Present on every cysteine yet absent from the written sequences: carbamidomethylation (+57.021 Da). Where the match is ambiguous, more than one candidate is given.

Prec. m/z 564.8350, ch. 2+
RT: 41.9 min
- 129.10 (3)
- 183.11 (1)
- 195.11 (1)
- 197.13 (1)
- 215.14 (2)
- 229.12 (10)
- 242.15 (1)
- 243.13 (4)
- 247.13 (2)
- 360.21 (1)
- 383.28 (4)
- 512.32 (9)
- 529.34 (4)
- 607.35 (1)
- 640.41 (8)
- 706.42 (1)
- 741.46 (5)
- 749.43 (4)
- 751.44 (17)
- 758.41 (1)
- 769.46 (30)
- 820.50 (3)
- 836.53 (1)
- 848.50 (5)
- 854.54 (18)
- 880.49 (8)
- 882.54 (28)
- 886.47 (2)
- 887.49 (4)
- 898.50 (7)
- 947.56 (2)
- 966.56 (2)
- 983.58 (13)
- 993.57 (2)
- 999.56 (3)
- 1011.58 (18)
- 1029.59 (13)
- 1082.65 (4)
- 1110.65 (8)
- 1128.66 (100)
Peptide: RIIEKEIEV
Conf.: 0.99
Order not shown by the fragments: R1-I3
Interpreted peaks:
- 1128.66: p
- 769.46: b(6)
- 882.54: b(7)
- 854.54: a(7)
- 1011.58: b(8)
- 751.44: b(6)-H2O
- 983.58: a(8)
- 229.12: y(2)-H2O
- 512.32: b(4)
- 640.41: b(5)
- 741.46: a(6)
- 383.28: b(3)
- 993.57: b(8)-H2O
- 247.13: y(2)
- 360.21: y(3)

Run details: Recorded for this sample: organism: Homo sapiens infected with Mycobacterium bovis BCG; strain: THP-1; material: macrophage-like cells (PMA-differentiated); treatment: infection with BCG-GFP; extract: HLA class I-bound peptides (W6/32 immunoprecipitation); fraction: pooled odd HPLC fractions. Digestion enzyme: none used. Data were collected on Orbitrap Fusion Lumos.